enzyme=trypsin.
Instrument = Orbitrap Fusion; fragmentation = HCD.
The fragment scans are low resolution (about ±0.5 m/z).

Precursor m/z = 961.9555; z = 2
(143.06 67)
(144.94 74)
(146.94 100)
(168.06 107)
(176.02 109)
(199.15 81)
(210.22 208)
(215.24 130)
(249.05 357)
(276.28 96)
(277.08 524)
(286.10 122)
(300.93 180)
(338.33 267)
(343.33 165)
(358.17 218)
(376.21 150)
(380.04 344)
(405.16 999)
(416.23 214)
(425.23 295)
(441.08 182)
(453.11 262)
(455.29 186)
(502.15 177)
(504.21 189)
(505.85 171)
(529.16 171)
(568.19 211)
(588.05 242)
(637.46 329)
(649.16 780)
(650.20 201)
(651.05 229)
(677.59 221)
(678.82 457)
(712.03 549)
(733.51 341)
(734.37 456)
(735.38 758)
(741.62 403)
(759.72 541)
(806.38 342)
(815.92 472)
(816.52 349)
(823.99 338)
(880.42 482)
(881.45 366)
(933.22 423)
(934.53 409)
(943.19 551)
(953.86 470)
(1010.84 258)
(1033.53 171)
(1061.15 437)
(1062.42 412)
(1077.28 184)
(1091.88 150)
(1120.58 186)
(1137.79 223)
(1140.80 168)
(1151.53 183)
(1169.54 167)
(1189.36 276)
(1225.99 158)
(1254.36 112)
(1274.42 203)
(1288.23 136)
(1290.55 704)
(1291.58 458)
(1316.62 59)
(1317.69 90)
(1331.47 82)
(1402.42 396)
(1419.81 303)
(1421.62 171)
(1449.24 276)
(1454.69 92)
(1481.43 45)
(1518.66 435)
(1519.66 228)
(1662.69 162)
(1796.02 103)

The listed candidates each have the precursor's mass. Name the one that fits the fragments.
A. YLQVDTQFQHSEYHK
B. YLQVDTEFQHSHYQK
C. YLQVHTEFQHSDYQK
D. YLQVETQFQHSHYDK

Candidate D: YLQVETQFQHSHYDK. Series b and y, matched ions: 9 for A, 9 for B, 10 for C and 18 for D.

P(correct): 0.99
Ions assigned: y1 (146.94); a2 (249.05); b2 (277.08); b3 (405.16); y3 (425.23); b4 (504.21); y5 (649.16); y5+i (650.20); b6 (734.37); y12²⁺ (759.72); y13²⁺ (823.99); y14²⁺ (880.42); precursor-NH3²⁺ (953.86); b9-NH3 (1120.58); y9 (1189.36); y10 (1290.55); y10+i (1291.58); y12 (1518.66); y12+i (1519.66)